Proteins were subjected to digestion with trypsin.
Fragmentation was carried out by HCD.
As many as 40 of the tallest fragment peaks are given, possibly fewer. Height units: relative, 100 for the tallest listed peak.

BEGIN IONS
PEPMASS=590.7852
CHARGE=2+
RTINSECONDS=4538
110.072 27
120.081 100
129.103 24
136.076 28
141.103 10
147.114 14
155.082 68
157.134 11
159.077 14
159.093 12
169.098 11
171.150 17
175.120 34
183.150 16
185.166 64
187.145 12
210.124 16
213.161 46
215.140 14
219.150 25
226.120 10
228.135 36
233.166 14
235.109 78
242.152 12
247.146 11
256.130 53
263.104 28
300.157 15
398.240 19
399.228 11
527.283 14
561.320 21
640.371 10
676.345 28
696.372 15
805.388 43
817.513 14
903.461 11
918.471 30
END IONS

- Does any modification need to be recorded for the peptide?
  No.

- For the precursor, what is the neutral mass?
  Evaluating 2 × (m/z − 1.00728) gives 1179.556 Da.

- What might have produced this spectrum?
  DFLEDLWSR - 0.99

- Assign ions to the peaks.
  120.081 = imm. F, 235.109 = a(2), 805.388 = y(6), 175.120 = y(1), 918.471 = y(7), 676.345 = y(5), 263.104 = b(2), 561.320 = y(4), 159.093 = imm. W

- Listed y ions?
  y1, y4, y5, y6 and y7.